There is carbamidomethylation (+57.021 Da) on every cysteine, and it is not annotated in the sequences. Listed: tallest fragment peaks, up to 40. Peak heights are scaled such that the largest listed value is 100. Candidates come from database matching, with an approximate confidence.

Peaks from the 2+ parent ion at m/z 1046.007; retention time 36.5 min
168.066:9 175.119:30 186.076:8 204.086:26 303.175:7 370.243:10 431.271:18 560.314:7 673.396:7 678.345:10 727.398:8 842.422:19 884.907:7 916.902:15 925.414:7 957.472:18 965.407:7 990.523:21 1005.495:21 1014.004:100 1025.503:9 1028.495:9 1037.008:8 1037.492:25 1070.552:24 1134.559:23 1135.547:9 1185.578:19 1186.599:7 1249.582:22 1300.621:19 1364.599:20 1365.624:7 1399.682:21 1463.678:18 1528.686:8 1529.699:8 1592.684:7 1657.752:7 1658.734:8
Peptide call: KLQEEVDDANM[Oxidation]ELEKQR
Estimated confidence: near certain
Modifications: oxidation on M11; Chemical formula: C85H143N25O34S; Calculated monoisotopic mass: 2089.9950 Da; Intensity explained: 67%; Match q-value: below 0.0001; Organism: Dreissena polymorpha; Order taken from the database: K1-L2, N10-E12
Peak assignments: {"y1": 175.119, "y2": 303.175, "b3": 370.243, "y3": 431.271, "y4": 560.314, "y5": 673.396, "b6": 727.398, "b7": 842.422, "y15-17(2+)": 916.902, "y15(2+)": 925.414, "precursor-64(2+)": 1014.004, "b9": 1028.495, "precursor-18(2+)": 1037.008, "precursor-17(2+)": 1037.492, "y9-64": 1070.552, "y9": 1134.559, "y10-64": 1185.578, "y10": 1249.582, "y11": 1364.599, "y12-64": 1399.682, "y12": 1463.678, "y14-64": 1657.752}

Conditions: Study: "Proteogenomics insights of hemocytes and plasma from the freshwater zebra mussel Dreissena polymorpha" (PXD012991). The sample material stems from Dreissena polymorpha. Proteogenomic study of zebra mussel hemolymph combining RNA-seq-derived protein databases with shotgun proteomics to discover immune proteins in hemocytes and plasma. Four hemolymph-derived protein samples were analysed. Proteolysis: trypsin. Spectrometer: Q Exactive.